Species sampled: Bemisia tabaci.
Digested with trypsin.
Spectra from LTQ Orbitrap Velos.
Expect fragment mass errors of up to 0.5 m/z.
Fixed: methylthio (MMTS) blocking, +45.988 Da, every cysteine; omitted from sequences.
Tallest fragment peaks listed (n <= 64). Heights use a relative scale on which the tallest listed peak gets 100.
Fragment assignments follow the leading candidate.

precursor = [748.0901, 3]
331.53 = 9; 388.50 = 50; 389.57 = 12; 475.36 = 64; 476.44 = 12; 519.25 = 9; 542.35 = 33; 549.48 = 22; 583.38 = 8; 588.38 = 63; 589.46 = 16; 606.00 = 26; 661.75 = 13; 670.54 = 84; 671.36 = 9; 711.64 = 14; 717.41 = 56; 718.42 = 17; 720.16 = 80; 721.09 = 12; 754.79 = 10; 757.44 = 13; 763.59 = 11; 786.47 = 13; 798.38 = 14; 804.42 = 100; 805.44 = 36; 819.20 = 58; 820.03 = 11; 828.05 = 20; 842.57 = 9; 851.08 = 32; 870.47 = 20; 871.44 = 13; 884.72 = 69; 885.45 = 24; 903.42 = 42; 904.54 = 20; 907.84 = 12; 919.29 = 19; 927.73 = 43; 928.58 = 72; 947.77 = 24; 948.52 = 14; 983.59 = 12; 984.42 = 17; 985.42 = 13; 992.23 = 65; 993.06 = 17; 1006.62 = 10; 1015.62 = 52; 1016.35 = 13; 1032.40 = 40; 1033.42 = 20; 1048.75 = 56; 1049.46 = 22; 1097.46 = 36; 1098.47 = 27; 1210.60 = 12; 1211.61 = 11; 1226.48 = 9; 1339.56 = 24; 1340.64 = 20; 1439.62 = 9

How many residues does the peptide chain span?
Residue count: 21.

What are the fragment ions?
388.50 -> y4; 475.36 -> y5 +S; 588.38 -> y6 +L; 717.41 -> y7 +E; 804.42 -> y8 +S; 903.42 -> y9 +V; 1032.40 -> y10 +E; 851.08 -> y16^2; 907.84 -> y17^2 +I; 1015.62 -> y19^2 +SE; 542.35 -> b5; 757.44 -> b7 +SQ; 870.47 -> b8 +L; 984.42 -> b9 +N; 1097.46 -> b10 +L; 549.48 -> b10^2; 1210.60 -> b11 +L; 606.00 -> b11^2; 1339.56 -> b12 +E; 670.54 -> b12^2; 720.16 -> b13^2 +V; 763.59 -> b14^2 +S; 828.05 -> b15^2 +E; 884.72 -> b16^2 +L; 992.23 -> b19^2 +SGA; 1048.75 -> b20^2 +L; 786.47 -> y8-H2O; 885.45 -> y9-H2O; 819.20 -> b15-H2O^2; 947.77 -> b18-H2O^2; 389.57 -> y4 13C; 476.44 -> y5 13C; 589.46 -> y6 13C; 718.42 -> y7 13C; 805.44 -> y8 13C; 871.44 -> b8 13C; 904.54 -> y9 13C; 985.42 -> b9 13C; 1033.42 -> y10 13C; 1098.47 -> b10 13C; 1211.61 -> b11 13C; 1340.64 -> b12 13C

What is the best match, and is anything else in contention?
LVSEISQLNLLEVSELSGALK [0.99]

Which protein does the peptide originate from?
39S ribosomal protein L12, mitochondrial (BEMITA_LOCUS8063, A0A9P0AET8), residues 49 to 69.

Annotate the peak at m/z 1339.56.
The m/z 1339.56 peak is b12, meaning the first 12 residues (LVSEISQLNLLE), charge 1+.

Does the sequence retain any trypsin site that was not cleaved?
No, none.